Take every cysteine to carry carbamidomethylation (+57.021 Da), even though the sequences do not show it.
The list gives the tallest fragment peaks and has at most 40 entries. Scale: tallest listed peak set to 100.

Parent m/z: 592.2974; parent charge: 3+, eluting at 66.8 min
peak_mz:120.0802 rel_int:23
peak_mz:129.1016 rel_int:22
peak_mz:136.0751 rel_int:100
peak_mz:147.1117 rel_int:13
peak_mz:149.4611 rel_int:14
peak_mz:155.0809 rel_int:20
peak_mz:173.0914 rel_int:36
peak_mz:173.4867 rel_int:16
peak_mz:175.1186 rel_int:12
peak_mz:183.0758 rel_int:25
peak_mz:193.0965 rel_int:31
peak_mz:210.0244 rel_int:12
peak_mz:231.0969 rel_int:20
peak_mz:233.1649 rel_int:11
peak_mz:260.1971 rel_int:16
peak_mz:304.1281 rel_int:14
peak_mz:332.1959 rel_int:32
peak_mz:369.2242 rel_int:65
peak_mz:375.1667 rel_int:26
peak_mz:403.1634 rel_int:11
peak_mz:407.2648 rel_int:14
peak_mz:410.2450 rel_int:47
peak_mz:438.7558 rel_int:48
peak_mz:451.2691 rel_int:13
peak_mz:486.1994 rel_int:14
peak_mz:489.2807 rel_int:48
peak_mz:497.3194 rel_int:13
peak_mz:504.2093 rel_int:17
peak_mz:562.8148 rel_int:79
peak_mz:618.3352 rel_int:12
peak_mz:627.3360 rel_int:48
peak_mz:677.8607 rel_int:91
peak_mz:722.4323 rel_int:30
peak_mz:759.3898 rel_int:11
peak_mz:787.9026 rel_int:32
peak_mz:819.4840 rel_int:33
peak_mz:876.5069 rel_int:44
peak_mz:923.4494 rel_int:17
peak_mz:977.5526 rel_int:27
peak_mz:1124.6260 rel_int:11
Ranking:
1) EAGYTEFTGPPQKPPR, 0.99
PTMs: none | Formula: C80H119N21O25 | Calculated mass: 1773.8686 Da | Precursor mass error: +1.0 ppm | Share of listed intensity explained: 78% | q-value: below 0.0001 | Source protein: Protein-tyrosine kinase 2-beta (Ptk2b, Q9QVP9) | Location: 846-861 | Neutral mass: 1773.870 Da
Peak identities: y1 (175.1186), y3 (369.2242), y4 (497.3194), y6 (722.4323), y7 (819.4840), y7 2+ (410.2450), y8 (876.5069), y8 2+ (438.7558), y9 (977.5526), y9 2+ (489.2807), y10 (1124.6260), y10 2+ (562.8148), y11 2+ (627.3360), y12 2+ (677.8607), y13 2+ (759.3898), y14 2+ (787.9026), y11-H2O 2+ (618.3352), b2-H2O (183.0758), b4-H2O (403.1634), b5-H2O (504.2093), a2 (173.0914), int. GP (155.0809), int. TE (231.0969), int. PPQK (451.2691), Imm-F (120.0802), Imm-Y (136.0751)

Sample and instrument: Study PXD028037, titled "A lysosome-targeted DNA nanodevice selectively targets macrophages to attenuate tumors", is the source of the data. Sample from Mus musculus. Cells lysed in 4% sodium deoxycholate, reduced with DTT, alkylated with iodoacetamide, trypsin digested overnight, SDC removed by TFA precipitation, desalted on Oasis HLB µElution plate; LC-MS/MS on Orbitrap Fusion Lumos. Enzymatic digestion was performed using trypsin. Fragment spectra were generated by HCD and measured on Orbitrap Fusion Lumos.